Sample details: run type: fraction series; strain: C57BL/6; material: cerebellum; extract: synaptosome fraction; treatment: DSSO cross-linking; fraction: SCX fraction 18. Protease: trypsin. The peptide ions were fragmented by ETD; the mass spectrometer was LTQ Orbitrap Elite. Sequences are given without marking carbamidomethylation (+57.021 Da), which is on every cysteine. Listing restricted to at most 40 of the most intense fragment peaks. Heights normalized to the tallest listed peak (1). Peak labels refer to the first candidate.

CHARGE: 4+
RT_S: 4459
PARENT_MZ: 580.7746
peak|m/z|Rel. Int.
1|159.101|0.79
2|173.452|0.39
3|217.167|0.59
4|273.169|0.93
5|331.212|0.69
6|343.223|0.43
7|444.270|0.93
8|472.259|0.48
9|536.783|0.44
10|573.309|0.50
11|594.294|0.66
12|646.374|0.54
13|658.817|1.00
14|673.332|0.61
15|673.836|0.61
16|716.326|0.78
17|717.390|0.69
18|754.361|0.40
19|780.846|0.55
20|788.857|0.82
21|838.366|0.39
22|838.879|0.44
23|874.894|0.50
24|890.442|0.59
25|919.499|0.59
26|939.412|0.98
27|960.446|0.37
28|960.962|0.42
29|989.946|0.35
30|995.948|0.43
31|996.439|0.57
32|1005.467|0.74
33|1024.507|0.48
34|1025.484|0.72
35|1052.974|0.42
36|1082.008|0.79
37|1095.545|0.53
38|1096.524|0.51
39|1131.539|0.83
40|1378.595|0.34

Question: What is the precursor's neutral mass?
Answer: That works out to 2319.069 Da: (m/z − 1.00728) × 4.

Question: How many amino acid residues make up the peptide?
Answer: 20 amino acid residues.

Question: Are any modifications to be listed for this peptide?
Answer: Negative.

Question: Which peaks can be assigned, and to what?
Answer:
z1: 159.10
z3: 343.22
z4: 444.27
z5: 573.31
z8++: 472.26
z9++: 536.78
z10++: 594.29
z11++: 658.82
z12++: 716.33
z13++: 780.85
z14++: 838.37
z17++: 995.95
z18++: 1052.97
c2: 217.17
c3: 331.21
c6: 646.37
c8: 890.44
c9: 1005.47
c12: 1378.60
c15++: 874.89
c16++: 939.41
c17++: 989.95
c19++: 1082.01

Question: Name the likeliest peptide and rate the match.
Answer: KANAMLDEDEDERVDETALR - confident, 99%